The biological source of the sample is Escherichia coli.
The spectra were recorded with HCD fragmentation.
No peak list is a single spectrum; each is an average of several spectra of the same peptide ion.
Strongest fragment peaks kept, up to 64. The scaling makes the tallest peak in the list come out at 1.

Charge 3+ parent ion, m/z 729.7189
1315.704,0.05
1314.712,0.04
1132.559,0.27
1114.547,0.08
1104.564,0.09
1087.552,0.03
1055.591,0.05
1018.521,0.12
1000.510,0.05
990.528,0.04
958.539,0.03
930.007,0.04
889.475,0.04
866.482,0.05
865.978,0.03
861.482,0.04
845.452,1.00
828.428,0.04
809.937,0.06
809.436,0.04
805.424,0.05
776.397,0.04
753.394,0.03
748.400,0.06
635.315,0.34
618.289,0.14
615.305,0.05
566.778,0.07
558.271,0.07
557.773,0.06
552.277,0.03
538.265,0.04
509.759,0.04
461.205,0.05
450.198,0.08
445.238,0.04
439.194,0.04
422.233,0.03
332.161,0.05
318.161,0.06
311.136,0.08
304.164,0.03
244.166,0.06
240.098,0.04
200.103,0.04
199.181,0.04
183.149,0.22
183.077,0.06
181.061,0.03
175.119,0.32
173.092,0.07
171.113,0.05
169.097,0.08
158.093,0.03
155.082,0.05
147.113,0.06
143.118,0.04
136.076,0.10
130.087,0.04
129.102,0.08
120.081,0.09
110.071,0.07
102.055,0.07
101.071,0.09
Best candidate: EAQQLLALENPLPLPAYER, carrying a sodium ion in place of a proton (+21.982 Da) at an undetermined site, 99%
Protein: Glycine--tRNA ligase alpha subunit (glyQ, P00960) | Protein's organism: Escherichia coli
Fragment annotation:
1315.704,0.05 "none"
1314.712,0.04 "none"
1132.559,0.27 "b(10)"
1114.547,0.08 "b(10)-H2O"
1104.564,0.09 "a(10)"
1087.552,0.03 "none"
1055.591,0.05 "y(9)"
1018.521,0.12 "b(9)"
1000.510,0.05 "b(9)-H2O"
990.528,0.04 "a(9)"
958.539,0.03 "y(8)"
930.007,0.04 "none"
889.475,0.04 "b(8)"
866.482,0.05 "none"
865.978,0.03 "none"
861.482,0.04 "a(8)"
845.452,1.00 "y(7)"
828.428,0.04 "y(7)-NH3"
809.937,0.06 "none"
809.436,0.04 "none"
805.424,0.05 "none"
776.397,0.04 "b(7)"
753.394,0.03 "none"
748.400,0.06 "y(6)"
635.315,0.34 "y(5)"
618.289,0.14 "y(5)-NH3"
615.305,0.05 "none"
566.778,0.07 "none"
558.271,0.07 "none"
557.773,0.06 "none"
552.277,0.03 "none"
538.265,0.04 "y(4)"
509.759,0.04 "none"
461.205,0.05 "internal PAYE"
450.198,0.08 "y(3)-NH3"
445.238,0.04 "none"
439.194,0.04 "none"
422.233,0.03 "none"
332.161,0.05 "internal PAY"
318.161,0.06 "y(5)²⁺"
311.136,0.08 "none"
304.164,0.03 "y(2)"
244.166,0.06 "none"
240.098,0.04 "none"
200.103,0.04 "internal AQ"
199.181,0.04 "none"
183.149,0.22 "none"
183.077,0.06 "none"
181.061,0.03 "none"
175.119,0.32 "y(1)"
173.092,0.07 "none"
171.113,0.05 "none"
169.097,0.08 "internal PA"
158.093,0.03 "y(1)-NH3"
155.082,0.05 "none"
147.113,0.06 "none"
143.118,0.04 "none"
136.076,0.10 "Imm-Y"
130.087,0.04 "none"
129.102,0.08 "none"
120.081,0.09 "none"
110.071,0.07 "none"
102.055,0.07 "Imm-E"
101.071,0.09 "Imm-Q"